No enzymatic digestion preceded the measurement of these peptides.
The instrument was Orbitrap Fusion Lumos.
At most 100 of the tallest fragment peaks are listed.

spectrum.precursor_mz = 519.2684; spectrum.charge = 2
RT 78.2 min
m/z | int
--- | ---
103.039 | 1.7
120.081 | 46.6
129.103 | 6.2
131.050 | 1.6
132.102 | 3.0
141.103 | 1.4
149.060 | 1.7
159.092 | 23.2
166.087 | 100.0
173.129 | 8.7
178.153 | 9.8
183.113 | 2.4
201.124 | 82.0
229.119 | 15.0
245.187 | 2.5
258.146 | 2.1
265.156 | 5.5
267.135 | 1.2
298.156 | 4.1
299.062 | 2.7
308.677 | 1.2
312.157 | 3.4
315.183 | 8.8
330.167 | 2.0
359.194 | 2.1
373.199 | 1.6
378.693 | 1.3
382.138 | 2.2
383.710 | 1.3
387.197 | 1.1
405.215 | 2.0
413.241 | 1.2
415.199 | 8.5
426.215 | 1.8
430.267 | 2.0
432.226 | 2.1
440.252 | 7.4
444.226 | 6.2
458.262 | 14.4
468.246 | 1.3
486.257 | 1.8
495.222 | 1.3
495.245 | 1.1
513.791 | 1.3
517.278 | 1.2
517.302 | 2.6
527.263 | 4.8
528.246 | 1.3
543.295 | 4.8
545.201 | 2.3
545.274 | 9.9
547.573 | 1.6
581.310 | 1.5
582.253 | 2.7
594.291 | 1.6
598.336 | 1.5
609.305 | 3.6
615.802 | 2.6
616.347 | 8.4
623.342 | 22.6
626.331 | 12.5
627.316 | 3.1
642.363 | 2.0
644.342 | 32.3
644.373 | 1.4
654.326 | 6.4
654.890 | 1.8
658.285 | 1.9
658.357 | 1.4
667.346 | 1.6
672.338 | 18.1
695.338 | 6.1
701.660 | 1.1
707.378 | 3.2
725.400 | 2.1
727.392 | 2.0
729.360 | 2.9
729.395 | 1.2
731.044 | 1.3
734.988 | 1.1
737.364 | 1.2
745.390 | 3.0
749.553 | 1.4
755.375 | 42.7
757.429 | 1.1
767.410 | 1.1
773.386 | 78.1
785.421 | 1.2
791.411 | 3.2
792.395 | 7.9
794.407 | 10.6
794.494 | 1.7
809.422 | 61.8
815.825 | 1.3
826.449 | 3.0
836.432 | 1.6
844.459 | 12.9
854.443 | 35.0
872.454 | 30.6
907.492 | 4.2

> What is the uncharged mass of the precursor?
Neutral mass = 2 × (m/z − 1.00728) = 1036.522 Da.

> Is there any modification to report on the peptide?
No, none to report.

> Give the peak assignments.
[(166.09, "y(1) +F"), (265.16, "y(2) +V"), (495.25, "y(4) +ET"), (623.34, "y(5) +K"), (809.42, "y(6) +W"), (405.22, "y(6) 2+"), (229.12, "b(2) +DL"), (415.20, "b(3) +W"), (543.30, "b(4) +K"), (672.34, "b(5) +E"), (773.39, "b(6) +T"), (387.20, "b(6) 2+"), (872.45, "b(7) +V"), (791.41, "y(6)-H2O"), (792.40, "y(6)-NH3"), (654.33, "b(5)-H2O"), (755.38, "b(6)-H2O"), (854.44, "b(7)-H2O"), (201.12, "a(2)"), (644.34, "a(5)"), (745.39, "a(6)"), (844.46, "a(7)"), (258.15, "int. KE"), (312.16, "int. ETV-H2O"), (315.18, "int. WK"), (330.17, "int. ETV"), (359.19, "int. KET"), (426.22, "int. WKE-H2O"), (444.23, "int. WKE"), (458.26, "int. KETV"), (545.27, "int. WKET"), (120.08, "imm F"), (159.09, "imm W")]

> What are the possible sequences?
DLWKETVF (99%)

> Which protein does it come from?
Small ribosomal subunit protein uS5 (RPS2, P15880), residues 254 to 261.

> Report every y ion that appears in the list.
y1, y2, y4, y5 and y6.

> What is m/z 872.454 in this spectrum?
Identity of m/z 872.454: b(7) - the first 7 residues (DLWKETV), charge 1+.

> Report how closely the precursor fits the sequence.
The m/z should be 519.2687 in theory, so the error is -0.7 ppm.